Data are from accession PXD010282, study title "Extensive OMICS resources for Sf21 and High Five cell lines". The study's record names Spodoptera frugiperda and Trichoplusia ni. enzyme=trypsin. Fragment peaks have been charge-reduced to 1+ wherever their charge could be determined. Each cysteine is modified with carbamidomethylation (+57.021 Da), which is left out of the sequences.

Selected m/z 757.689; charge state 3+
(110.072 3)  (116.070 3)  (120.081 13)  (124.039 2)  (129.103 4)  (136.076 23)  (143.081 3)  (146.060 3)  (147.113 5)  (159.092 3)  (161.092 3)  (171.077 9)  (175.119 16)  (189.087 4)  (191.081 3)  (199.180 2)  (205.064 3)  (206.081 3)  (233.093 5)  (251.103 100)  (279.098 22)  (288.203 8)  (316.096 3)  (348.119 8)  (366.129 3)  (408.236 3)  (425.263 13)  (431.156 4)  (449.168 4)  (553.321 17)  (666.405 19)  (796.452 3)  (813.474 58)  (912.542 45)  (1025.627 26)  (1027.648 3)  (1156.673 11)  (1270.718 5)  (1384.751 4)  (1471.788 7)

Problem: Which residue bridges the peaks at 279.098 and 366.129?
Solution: Measured gap 87.031 versus residue mass 87.032: a match to serine (S).

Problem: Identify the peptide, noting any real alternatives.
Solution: {"DYSTEGM(ox)SNNMLVFLQHLR": "firm"}

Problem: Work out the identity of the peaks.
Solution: 110.072: H immonium | 120.081: F immonium | 136.076: Y immonium | 161.092: int(ST-28) | 171.077: int(ST-18) | 175.119: y1 | 189.087: int(ST) | 205.064: int(GM(ox)) | 251.103: a2 | 279.098: b2 | 288.203: y2 | 348.119: b3-18 | 366.129: b3 | 408.236: y3-17 | 425.263: y3 | 449.168: b4-18 | 553.321: y4 | 666.405: y5 | 796.452: y6-17 | 813.474: y6 | 912.542: y7 | 1025.627: y8 | 1156.673: y9 | 1270.718: y10 | 1384.751: y11 | 1471.788: y12

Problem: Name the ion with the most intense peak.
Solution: The peak at m/z 251.103 comes from a2, that is, the first 2 residues (DY), charge 1+, minus CO.

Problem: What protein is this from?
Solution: General transcription factor IIH subunit 4 (LOC118265733, A0A9R0DPK5, Spodoptera frugiperda), residues 253 to 271; number of other genes with the same peptide: 2.

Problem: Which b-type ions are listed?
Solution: b2 and b3.

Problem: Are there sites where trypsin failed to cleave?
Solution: No missed cleavages.